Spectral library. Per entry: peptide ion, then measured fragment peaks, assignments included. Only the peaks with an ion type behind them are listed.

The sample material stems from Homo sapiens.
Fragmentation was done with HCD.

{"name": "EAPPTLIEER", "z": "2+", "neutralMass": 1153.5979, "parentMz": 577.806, "Mz": [173.092,175.119,183.077,199.108,201.087,278.150,280.129,296.161,304.162,429.242,433.204,477.766,546.290,651.375,659.375,760.419,857.473,954.535], "RelativeIntensity": [11,12,6,5,7,6,8,7,47,11,36,100,52,7,32,20,59,29], "label": ["a2","y1","b2-H2O","internal PT","b2","internal PPT-H2O","b3-H2O","internal PPT","y2","y7 2+","y3","y8 2+","y4","internal PPTLIE","y5","y6","y7","y8"]}
Probability correct: 0.99

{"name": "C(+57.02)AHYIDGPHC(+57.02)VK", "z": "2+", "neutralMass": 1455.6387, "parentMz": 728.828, "Mz": [147.113,204.081,232.074,235.120,246.180,273.135,298.096,301.130,351.124,369.134,400.159,406.214,414.211,504.203,526.225,529.245,532.197,543.275,606.242,613.294,613.793,640.320,645.284,655.778,697.346,719.823,760.310,812.376,817.331,914.382,925.456,1051.449,1088.526,1225.575], "RelativeIntensity": [15,20,6,4,8,18,4,29,19,100,8,37,5,16,17,8,35,7,22,41,42,7,21,6,86,15,28,36,8,7,56,17,73,22], "label": ["y1","a2","b2","internal PH","y2","internal HY-CO","internal HC(+57.02)","internal HY","b3-H2O","b3","b7-H2O 2+","y3","internal HYI","a4","b9 2+","internal HYID","b4","y4","b10 2+","y10 2+","y10 2+ isotope","y5","b5","b11 2+","y6","prec-H2O 2+","b6","y7","b7","b8","y8","b9","y9","y10"]}
Probability correct: 0.99

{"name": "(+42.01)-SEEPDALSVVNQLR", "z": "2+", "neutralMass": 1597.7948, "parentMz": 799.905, "Mz": [130.050,175.119,213.087,241.081,243.109,259.092,284.124,288.203,388.135,397.207,416.260,484.239,513.277,530.304,606.336,629.371,671.246,728.438,815.472,928.556,999.594,1114.622,1211.672], "RelativeIntensity": [20,17,27,53,6,25,59,7,12,8,4,6,6,26,5,35,10,34,100,38,31,22,90], "label": ["b1","y1","internal PD","b2-H2O","internal NQ","b2","internal PDA","y2","b3","internal PDAL","y3","internal PDALS","y4-NH3","y4","y11 2+","y5","b6","y6","y7","y8","y9","y10","y11"]}
Probability correct: 0.99

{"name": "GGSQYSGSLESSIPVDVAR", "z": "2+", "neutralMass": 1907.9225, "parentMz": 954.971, "Mz": [101.072,102.056,115.050,136.076,175.119,184.072,198.088,202.082,216.098,246.156,312.130,330.137,345.225,460.249,493.202,656.373,706.278,769.462,856.486,943.518,1054.542,1072.565,1185.641,1272.661,1329.693,1416.736,1579.805], "RelativeIntensity": [5,3,5,7,23,6,15,4,16,12,15,6,38,11,5,100,4,11,15,32,4,22,14,12,26,38,5], "label": ["imm Q","imm E","b2","imm Y","y1","b3-H2O","internal SQ-H2O","b3","internal SQ","y2","b4-H2O","b4","y3","y4","b5","y6","b8-H2O","y7","y8","y9","y10-H2O","y10","y11","y12","y13","y14","y15"]}
Probability correct: 0.99